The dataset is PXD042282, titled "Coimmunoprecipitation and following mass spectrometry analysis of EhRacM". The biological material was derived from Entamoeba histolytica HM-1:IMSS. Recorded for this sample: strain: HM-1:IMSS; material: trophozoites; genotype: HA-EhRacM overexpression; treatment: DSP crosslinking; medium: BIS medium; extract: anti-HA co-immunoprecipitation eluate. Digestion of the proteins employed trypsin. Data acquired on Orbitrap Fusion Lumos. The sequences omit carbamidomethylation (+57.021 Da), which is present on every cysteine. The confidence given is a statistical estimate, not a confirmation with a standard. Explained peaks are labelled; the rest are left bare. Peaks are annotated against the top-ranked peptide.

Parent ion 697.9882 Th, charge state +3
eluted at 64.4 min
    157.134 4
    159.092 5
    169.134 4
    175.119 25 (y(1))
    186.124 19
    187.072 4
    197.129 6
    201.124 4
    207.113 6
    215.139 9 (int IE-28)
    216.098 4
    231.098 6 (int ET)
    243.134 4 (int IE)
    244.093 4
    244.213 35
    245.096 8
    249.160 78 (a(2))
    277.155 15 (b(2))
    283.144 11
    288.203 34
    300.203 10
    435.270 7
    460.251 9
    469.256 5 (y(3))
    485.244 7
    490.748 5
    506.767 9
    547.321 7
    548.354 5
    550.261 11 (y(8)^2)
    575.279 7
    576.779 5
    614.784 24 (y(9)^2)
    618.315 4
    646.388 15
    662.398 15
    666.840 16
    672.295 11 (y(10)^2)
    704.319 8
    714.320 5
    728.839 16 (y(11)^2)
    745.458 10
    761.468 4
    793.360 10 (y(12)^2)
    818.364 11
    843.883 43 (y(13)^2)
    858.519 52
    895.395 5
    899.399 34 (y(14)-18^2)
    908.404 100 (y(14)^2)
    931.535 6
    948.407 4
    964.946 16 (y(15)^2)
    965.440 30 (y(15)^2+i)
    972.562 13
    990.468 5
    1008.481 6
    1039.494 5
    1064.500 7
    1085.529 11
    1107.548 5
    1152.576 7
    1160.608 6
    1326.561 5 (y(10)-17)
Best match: YIETELDESEREEFFR - near certain
Modifications: none
Molecular formula: C92H134N22O34
Theoretical neutral mass: 2090.9433 Da
Error: -0.2 ppm
Explained intensity: 50%
Protein's organism: Entamoeba histolytica
Stretches of unproven order: S9-E13